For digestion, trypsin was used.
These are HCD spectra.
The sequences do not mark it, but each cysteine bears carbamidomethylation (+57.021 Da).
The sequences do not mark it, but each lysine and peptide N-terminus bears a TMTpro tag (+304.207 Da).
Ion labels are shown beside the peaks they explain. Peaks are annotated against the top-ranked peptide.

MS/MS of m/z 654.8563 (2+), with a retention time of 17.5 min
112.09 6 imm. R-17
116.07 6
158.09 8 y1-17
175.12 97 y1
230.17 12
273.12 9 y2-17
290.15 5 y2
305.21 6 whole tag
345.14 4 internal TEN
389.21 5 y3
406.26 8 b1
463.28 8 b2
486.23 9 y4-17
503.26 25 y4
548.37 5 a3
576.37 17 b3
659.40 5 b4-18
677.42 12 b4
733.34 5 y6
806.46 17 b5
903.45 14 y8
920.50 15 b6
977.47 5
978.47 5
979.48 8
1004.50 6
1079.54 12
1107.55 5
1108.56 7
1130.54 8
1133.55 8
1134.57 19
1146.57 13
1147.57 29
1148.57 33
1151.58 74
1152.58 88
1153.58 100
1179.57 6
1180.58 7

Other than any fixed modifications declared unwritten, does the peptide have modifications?
Modifications to report: none.

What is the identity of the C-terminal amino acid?
Arginine [R].

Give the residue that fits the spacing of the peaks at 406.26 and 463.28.
The interval measures 57.02 and matches glycine (G), residue mass 57.02.

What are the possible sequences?
1. TGLTENVDR | 99%

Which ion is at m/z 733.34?
That peak, m/z 733.34, is y6: the last 6 residues (TENVDR), charge 1+.

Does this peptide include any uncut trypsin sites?
Zero.

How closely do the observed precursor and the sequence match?
From the calculated m/z, 654.8576, an error of -1.9 ppm follows.